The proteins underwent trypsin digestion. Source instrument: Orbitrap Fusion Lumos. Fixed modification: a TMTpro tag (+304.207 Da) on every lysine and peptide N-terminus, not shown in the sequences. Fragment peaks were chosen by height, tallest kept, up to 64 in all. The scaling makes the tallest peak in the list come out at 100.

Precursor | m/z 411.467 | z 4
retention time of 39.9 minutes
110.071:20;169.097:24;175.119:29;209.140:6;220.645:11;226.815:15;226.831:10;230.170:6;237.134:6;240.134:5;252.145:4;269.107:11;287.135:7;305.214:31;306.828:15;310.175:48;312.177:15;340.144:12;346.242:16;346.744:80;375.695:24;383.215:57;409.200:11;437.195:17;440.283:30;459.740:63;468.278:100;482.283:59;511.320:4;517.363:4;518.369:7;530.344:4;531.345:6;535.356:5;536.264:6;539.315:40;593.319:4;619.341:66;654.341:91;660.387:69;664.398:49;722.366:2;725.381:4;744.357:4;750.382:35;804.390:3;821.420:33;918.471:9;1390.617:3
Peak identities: 175.119: y(1) +R, 312.177: y(2) +H, 383.215: y(3) +A, 482.283: y(4) +V, 619.341: y(5) +H, 310.175: y(5)++, 750.382: y(6) +M, 375.695: y(6)++, 821.420: y(7) +A, 918.471: y(8) +P, 459.740: y(8)++, 306.828: y(8)+++, 468.278: b(1) +Y, 539.315: b(2) +A, 654.341: b(3) +D, 725.381: b(4) +A, 804.390: y(7)-NH3, 440.283: a(1), 511.320: a(2), 169.097: int AP, 209.140: int HV-CO, 237.134: int HV, 240.134: int APA, 269.107: int MH, 340.144: int AMH, 437.195: int PAMH, 536.264: int PAMHV, 110.071: imm H, 305.214: cleaved tag
Candidates, best first: {"YADAPAMHVAHR": "firm"}
PTMs: only the fixed ones; Formula: C66[13C]7H112N20[15N]2O19S; Intensity explained: 73%; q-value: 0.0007; Neutral mass: 1641.839 Da; Residues whose order the peaks leave open: none